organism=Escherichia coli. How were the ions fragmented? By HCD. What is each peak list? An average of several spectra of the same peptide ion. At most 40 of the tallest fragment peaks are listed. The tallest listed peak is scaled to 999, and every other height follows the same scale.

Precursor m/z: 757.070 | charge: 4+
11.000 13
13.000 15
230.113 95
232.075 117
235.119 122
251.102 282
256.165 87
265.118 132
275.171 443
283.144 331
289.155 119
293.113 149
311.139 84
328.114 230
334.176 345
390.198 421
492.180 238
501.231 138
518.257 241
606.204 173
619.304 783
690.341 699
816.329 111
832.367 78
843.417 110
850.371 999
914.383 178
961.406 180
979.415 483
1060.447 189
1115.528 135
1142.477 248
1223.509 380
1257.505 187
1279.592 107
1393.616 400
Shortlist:
1. AVYFPHQASNYDPDYDYEC[Carbamidomethyl]ATQDGAK (99%)
Modified residues: carbamidomethylation on C19
Share of listed intensity explained: 78%
Protein: Outer membrane protein assembly factor BamA (bamA, P0A940)
Stretches of unproven order: A1-Y3, F4-Q7, A8-N10, Y11-D12, P13-Y15, G24-K26
Identified fragments: 230.113 = internal TQ | 232.075 = internal C[Carbamidomethyl]A | 235.119 = internal PH | 265.118 = internal YE-CO | 275.171 = y3 | 283.144 = internal YF-CO | 293.113 = internal YE | 311.139 = internal YF | 328.114 = internal DPD | 334.176 = b3 | 390.198 = y4 | 518.257 = y5 | 619.304 = y6 | 690.341 = y7 | 832.367 = y8-H2O | 843.417 = b7 | 850.371 = y8 | 961.406 = y9-H2O | 979.415 = y9 | 1115.528 = b10 | 1142.477 = y10 | 1257.505 = y11 | 1393.616 = b12